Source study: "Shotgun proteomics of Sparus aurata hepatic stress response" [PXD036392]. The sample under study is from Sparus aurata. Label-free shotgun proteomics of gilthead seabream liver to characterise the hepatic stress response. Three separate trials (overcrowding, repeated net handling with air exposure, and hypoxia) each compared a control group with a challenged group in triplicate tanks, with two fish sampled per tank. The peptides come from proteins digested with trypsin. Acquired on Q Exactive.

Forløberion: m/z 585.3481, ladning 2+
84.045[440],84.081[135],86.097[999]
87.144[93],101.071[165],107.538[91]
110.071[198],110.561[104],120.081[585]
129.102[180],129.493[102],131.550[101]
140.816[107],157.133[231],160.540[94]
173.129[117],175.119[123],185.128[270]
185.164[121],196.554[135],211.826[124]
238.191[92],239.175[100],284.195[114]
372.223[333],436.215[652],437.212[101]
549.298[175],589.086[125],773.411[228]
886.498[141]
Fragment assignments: 84.045 Q-NH3 immonium, 84.081 K-NH3 immonium, 86.097 L/I immonium, 101.071 Q immonium, 129.102 y1-H2O, 157.133 a2, 185.128 b2, 284.195 b3, 372.223 y3, 773.411 y7, 886.498 y8
Interpretation: LAVLSNSLPQK (0.90)
Molecular formula: C52H92N14O16; Calculated monoisotopic mass: 1168.6816 Da; Precursor error: +0.1 ppm; Intensity explained: 49%; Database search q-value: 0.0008; Protein: Ragulator complex protein LAMTOR1 (LAMTOR1, A0A671VJH1); Position in protein: 84-94; Protein's organism: Sparus aurata; Measured neutral mass: 1168.682 Da